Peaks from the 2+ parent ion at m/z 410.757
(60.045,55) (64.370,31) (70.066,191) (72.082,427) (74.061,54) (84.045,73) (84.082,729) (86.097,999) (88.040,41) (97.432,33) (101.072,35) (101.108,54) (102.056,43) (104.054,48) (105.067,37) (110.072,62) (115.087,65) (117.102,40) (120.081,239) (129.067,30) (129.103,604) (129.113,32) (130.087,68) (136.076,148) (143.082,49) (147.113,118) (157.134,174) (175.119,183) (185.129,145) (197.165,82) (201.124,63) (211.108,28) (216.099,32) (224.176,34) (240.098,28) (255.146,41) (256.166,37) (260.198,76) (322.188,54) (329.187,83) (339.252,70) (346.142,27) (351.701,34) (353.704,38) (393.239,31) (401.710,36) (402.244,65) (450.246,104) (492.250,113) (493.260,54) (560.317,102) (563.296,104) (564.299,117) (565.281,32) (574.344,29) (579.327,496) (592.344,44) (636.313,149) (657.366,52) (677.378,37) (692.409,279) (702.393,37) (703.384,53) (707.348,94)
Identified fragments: imm(S) at 60.045; imm(K-17) at 84.082; imm(L/I) at 86.097; a1 at 101.108; imm(F) at 120.081; imm(R) at 129.113; y1 at 175.119; b2-18 at 224.176; parent-17^2+ at 402.244; y5 at 579.327; y6 at 692.409
Possible sequences:
* KLSGFLR: probable, 90%
Modified residues: none
Molecular formula: C38H65N11O9
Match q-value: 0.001
From protein: Ribosomal oxygenase 2 (Riox2, Q8CD15)
Measured neutral mass: 819.499 Da

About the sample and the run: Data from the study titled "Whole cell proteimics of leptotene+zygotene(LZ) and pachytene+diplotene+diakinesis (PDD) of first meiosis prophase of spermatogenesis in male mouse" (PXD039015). The sample originates from Mus musculus. The study asks how L-2-hydroxyglutarate made by the testis-specific lactate dehydrogenase C affects centromeres and heterochromatin during male meiosis. This dataset compares whole-cell proteomes of FACS-sorted leptotene/zygotene cells with pachytene/diplotene/diakinesis germ cells from reporter mouse testes, with five to six replicates per stage. enzyme=trypsin. Instrument: Q Exactive Plus; fragmentation: HCD.